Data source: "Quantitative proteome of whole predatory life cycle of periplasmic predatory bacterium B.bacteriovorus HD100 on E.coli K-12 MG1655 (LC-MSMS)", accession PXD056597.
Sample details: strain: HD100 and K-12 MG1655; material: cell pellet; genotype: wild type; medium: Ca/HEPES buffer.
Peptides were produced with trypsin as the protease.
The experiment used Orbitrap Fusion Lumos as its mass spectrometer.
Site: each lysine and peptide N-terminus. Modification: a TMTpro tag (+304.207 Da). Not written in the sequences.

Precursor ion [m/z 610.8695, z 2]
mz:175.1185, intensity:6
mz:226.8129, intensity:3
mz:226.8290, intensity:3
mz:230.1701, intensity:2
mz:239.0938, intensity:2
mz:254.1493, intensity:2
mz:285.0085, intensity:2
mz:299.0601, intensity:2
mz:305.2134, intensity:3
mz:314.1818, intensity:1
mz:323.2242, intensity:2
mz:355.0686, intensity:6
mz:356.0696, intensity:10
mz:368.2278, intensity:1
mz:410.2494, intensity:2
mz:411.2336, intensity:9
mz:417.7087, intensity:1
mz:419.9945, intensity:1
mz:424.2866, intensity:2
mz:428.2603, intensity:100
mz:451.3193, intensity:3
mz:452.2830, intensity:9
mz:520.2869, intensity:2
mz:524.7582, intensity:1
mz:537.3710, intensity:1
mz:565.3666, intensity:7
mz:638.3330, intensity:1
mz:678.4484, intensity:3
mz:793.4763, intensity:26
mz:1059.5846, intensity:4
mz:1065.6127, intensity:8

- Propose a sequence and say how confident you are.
  FIIDPGVR
Confidence in the match: near certain

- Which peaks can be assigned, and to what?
  y(4) 428.2603; b(4) 793.4763; b(1) 452.2830; y(4)-17 411.2336; b(2) 565.3666; y(1) 175.1185; b(3) 678.4484; intact tag 305.2134; a(1) 424.2866; int PGV 254.1493; y(4)-18 410.2494; y(3)-17 314.1818; a(2) 537.3710